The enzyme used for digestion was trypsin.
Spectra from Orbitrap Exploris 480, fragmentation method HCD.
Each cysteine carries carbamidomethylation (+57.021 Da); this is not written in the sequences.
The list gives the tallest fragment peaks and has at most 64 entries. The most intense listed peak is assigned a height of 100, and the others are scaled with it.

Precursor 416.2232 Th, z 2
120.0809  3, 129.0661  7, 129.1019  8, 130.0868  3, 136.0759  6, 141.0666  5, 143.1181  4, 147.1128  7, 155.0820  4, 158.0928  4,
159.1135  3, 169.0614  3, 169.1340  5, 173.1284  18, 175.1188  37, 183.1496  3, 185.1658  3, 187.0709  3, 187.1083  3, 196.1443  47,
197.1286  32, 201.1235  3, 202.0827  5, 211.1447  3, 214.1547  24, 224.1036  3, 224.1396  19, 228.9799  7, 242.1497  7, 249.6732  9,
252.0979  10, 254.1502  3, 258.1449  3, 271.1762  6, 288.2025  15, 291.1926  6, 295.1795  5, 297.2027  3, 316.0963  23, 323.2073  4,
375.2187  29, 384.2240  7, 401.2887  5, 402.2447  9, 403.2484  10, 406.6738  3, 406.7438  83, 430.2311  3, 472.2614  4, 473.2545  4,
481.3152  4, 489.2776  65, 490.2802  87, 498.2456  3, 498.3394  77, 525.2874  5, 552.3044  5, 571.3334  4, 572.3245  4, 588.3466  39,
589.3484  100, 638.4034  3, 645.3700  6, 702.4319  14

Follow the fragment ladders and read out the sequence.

Neutral mass 830.432 Da (precursor m/z 416.2232, 2+).

y ions, from the C-terminus, starting at water plus a proton (19.018):
y1 175.1188: +156.1010 = R
y2 288.2025: +113.0837 = L/I
y3 401.2887: +113.0862 = L/I
y4 498.3394: +97.0507 = P
y5 645.3700: +147.0306 = M(+15.99)
From the final y ion to the full peptide (MH+): 186.07 = a gap consistent with W, or A + D, or E + G

So far the sequence reads (186.07 Da)M(+15.99)PLLR, with masses in place of the unread parts. Each L may be isoleucine.

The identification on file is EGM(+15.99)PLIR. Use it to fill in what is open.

186.07: EG, 186.064 by calculation
Whole peptide: calculated 830.432 Da, measured 830.432.

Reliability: 99%
Labelled peaks:
y1-NH3 158.0928
b2-H2O 169.0614
y1 175.1188
b2 187.0709
y4^2+ 249.6732
y2-NH3 271.1762
y2 288.2025
b3-H2O 316.0963
precursor-CH4SO^2+ 384.2240
y3 401.2887
y4-NH3 481.3152
y4 498.3394
y5 645.3700